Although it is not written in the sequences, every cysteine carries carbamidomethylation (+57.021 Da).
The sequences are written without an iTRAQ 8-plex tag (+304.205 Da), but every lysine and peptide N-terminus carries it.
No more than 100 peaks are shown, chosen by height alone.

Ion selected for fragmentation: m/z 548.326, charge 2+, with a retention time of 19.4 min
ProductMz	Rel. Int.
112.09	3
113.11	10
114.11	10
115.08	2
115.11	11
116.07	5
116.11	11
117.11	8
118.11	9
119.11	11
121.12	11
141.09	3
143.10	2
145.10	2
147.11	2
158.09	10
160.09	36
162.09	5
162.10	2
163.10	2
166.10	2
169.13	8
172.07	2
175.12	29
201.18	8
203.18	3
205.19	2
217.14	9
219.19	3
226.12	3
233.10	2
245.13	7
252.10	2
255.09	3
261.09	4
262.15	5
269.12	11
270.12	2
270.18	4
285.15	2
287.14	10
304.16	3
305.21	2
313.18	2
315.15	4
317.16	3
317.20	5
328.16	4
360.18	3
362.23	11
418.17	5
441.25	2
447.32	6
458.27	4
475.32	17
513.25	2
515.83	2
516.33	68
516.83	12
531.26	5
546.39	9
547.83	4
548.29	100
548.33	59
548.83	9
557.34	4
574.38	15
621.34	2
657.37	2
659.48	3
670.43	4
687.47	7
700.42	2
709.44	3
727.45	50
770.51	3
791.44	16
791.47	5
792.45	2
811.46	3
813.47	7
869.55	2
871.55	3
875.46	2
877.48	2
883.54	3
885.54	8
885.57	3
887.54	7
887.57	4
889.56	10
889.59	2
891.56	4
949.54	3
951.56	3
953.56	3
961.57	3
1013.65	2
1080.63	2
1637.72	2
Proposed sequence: GLVLM[Oxidation]SR - 0.99
Mods: oxidation on M5
Elemental formula: C40[13C]7H86N13[15N]O13S
Bonds covered: 6 of 6
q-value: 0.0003
Protein match: Calnexin (Canx, P35564)
Taxon: Mus musculus
Labelled peaks:
y1 175.12
y2 262.15
y5 621.34
b1 362.23
b2 475.32
b3 574.38
b4 687.47
y1-NH3 158.09
y2-NH3 245.13
y4-CH4SO 458.27
y6-CH4SO 670.43
b5-CH4SO 770.51
a2 447.32
a3 546.39
a4 659.48
precursor-CH4SO^2 516.33
precursor^2 548.33
imm(R-NH3) 112.09
cleaved tag 305.21
reporter ion 113.11
reporter ion 114.11
reporter ion 115.11
reporter ion 116.11
reporter ion 117.11
reporter ion 118.11
reporter ion 119.11
reporter ion 121.12
precursor-CH4SO^2 13C 516.83
precursor^2 13C 548.83

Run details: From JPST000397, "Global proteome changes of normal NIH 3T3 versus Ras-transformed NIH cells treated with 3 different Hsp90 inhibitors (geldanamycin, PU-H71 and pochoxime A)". Sampled organism(s): Mus musculus. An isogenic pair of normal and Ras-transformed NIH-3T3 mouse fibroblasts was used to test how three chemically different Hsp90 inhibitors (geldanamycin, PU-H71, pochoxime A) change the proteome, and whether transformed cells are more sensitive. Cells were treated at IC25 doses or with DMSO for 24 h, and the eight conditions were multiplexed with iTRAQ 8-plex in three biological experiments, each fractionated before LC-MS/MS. Sample details: material: cultured fibroblast cells; time: 24 h treatment; medium: DMEM with 10% fetal bovine serum; mixed in run: normal NIH-3T3 and Ras-transformed NIH-3T3 cells treated with vehicle (DMSO), geldanamycin, PU-H71 or pochoxime A. Proteolytic enzyme: trypsin. The instrument in this experiment was TripleTOF 5600.